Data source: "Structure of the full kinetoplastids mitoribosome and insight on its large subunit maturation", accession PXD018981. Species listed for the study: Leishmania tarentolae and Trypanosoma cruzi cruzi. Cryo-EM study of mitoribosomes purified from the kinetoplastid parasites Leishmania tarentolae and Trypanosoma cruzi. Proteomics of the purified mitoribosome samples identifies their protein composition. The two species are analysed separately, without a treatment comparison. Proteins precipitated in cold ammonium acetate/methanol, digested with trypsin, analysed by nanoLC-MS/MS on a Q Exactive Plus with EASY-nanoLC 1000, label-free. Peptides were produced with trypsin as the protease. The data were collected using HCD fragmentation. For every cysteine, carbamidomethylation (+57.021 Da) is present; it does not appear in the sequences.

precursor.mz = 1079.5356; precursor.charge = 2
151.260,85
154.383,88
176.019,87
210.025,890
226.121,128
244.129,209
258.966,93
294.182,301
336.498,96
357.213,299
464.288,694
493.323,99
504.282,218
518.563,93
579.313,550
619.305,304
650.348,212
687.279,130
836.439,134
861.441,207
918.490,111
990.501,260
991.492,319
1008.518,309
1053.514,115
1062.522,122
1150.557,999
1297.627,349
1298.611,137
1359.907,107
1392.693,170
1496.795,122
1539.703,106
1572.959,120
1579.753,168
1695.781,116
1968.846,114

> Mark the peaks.
y11 1150.56, y4 464.29, y5 579.31, y12 1297.63, b8-NH3 991.49, b8 1008.52, b5 619.31, y2 294.18, b3 357.21, b8-H2O 990.50, b4 504.28, y6 650.35, b2 244.13, b7 861.44, b14 1579.75, y8 836.44, b2-H2O 226.12, y10 1053.51

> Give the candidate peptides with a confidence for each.
DKIFDNKFPGCSVAN[+0.9840]GLFK (99%)

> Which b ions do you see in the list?
b2, b3, b4, b5, b7, b8 and b14.

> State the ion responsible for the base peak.
The peak at m/z 1150.557 comes from y11, that is, the last 11 residues (PGCSVANGLFK), charge 1+.

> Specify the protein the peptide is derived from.
Uncharacterized protein (LtaPh_2702300, A0A640KIW7, Leishmania tarentolae), residues 51 to 69.